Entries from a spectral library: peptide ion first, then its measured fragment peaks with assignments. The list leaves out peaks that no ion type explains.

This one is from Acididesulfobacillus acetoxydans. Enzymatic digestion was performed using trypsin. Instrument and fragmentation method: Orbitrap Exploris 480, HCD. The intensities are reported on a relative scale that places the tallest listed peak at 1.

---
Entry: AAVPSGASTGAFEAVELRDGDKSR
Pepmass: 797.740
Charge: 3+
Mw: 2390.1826
mz: [115.087, 143.082, 157.098, 169.135, 175.121, 185.093, 197.129, 224.104, 242.116, 242.152, 313.153, 390.248, 400.185, 473.756, 562.299, 623.338, 677.326, 717.358, 750.382, 761.393, 825.420, 875.948, 910.461, 919.463, 946.506, 954.981, 983.491, 1018.010, 1018.498, 1027.010, 1066.535, 1125.071]
intensity: [0.04, 0.12, 0.08, 0.01, 0.02, 0.10, 0.09, 0.02, 0.04, 0.10, 0.09, 0.14, 0.03, 0.03, 0.07, 0.03, 0.01, 1.00, 0.08, 0.05, 0.15, 0.15, 0.02, 0.32, 0.02, 0.09, 0.33, 0.04, 0.07, 0.40, 0.08, 0.02]
assignment: ["a(2)", "b(2)", "int PS-CO", "int VP-CO", "y(1)", "int PS", "int VP", "int PSG-H2O", "int PSG", "b(3)", "int PSGA", "y(3)", "int PSGAS", "y(8)(2+)", "y(5)", "y(11)(2+)", "y(6)", "y(21)(3+)", "y(22)(3+)", "y(13)(2+)", "y(15)(2+)", "y(16)(2+)", "y(17)-H2O(2+)", "y(17)(2+)", "y(8)", "y(18)(2+)", "y(19)(2+)", "y(20)-H2O(2+)", "y(20)-NH3(2+)", "y(20)(2+)", "y(21)-H2O(2+)", "y(22)(2+)"]
Match probability: 95%

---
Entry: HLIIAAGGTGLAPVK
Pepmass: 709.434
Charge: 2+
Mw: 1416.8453
mz: [110.072, 129.103, 147.114, 223.157, 251.151, 343.236, 346.226, 364.236, 414.276, 477.325, 548.360, 799.474, 870.508, 941.547, 1054.632, 1075.646, 1167.721, 1280.807]
intensity: [0.47, 0.30, 0.16, 0.55, 1.00, 0.31, 0.30, 0.53, 0.17, 0.15, 0.19, 0.19, 0.34, 0.47, 0.51, 0.15, 0.78, 0.17]
assignment: ["imm(H)", "y(1)-H2O", "y(1)", "a(2)", "b(2)", "y(3)", "b(3)-H2O", "b(3)", "y(4)", "b(4)", "b(5)", "y(9)", "y(10)", "y(11)", "y(12)", "b(12)", "y(13)", "y(14)"]
Match probability: 99%